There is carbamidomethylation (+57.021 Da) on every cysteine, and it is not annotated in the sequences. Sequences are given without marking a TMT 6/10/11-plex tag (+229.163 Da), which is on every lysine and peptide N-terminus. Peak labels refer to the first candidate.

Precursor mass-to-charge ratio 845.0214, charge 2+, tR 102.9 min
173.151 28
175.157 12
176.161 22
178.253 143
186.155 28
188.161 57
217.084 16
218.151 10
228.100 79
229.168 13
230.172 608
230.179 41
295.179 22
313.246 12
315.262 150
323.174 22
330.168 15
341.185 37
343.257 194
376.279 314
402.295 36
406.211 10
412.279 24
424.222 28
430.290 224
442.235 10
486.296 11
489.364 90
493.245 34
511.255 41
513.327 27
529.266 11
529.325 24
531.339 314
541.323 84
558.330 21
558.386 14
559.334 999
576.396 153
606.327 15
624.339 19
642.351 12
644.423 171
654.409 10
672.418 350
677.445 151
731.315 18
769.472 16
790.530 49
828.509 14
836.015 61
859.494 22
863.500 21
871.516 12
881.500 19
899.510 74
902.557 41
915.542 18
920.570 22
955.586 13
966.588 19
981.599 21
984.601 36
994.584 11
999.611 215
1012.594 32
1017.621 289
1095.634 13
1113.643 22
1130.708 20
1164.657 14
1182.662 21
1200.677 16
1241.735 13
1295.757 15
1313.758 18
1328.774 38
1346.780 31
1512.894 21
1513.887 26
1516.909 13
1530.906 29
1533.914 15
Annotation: none
Proposed sequence: none found
Neutral mass: 1688.028 Da

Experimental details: Origin (species): Desulfitobacterium hafniense DCB-2. Conditions of this sample: strain: DCB-2; material: cells; extract: OFF-Gel peptide fraction; fraction: 07. Proteolytic enzyme: trypsin. Measured on Orbitrap Fusion Lumos (HCD).